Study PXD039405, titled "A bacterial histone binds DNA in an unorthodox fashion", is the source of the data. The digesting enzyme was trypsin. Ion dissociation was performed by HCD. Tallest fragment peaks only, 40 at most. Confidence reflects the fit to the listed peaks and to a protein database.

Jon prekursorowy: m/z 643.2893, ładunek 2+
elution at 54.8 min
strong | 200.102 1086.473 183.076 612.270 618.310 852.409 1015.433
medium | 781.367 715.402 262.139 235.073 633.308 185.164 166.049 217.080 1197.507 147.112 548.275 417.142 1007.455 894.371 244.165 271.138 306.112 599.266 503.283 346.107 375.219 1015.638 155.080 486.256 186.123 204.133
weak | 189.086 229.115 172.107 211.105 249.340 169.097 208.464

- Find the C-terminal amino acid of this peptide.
  Lysine [K].

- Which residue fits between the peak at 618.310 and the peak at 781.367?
  Subtraction gives 163.057, which matches the residue mass of tyrosine (Y) (163.063).

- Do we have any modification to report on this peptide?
  Yes, list oxidation on M4.

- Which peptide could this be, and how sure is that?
  AQAM(ox)SYDQIDK, high, 99%

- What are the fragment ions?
  * 147.112 = y(1)
* 172.107 = a(2)
* 183.076 = b(2)-17
* 200.102 = b(2)
* 229.115 = int. ID
* 235.073 = int. M(ox)S
* 262.139 = y(2)
* 271.138 = b(3)
* 306.112 = int. AM(ox)S
* 375.219 = y(3)
* 486.256 = y(4)-17
* 503.283 = y(4)
* 618.310 = y(5)
* 781.367 = y(6)
* 1015.433 = y(8)
* 1086.473 = y(9)
* 1197.507 = y(10)-17

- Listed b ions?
  b2 and b3.

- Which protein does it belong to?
  Elongation factor Tu (tuf, A0A150WGC6, Bdellovibrio bacteriovorus), residues 42 to 52.